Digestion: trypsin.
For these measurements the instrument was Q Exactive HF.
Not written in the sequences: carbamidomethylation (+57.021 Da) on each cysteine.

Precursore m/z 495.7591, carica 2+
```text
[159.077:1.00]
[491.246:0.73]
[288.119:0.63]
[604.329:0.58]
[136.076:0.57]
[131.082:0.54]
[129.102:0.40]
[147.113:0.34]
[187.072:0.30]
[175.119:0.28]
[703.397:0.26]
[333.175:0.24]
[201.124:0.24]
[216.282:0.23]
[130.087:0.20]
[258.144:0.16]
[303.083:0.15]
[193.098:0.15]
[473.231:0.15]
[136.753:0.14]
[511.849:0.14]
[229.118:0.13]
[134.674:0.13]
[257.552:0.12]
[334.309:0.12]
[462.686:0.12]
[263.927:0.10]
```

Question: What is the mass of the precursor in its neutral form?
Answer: In daltons, 989.504, from (m/z − 1.00728) × 2.

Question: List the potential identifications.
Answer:
1. TGEVLGTGEK - almost certain

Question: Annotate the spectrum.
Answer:
129.102	y1-H2O
130.087	y1-NH3
131.082	a2
147.113	y1
159.077	b2
187.072	GE internal
201.124	EV-CO internal
229.118	EV internal
258.144	y2-H2O
288.119	b3
333.175	y3
473.231	y5-H2O
491.246	y5
604.329	y6
703.397	y7

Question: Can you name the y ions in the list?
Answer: y1, y3, y5, y6 and y7.

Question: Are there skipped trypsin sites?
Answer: Zero missed sites.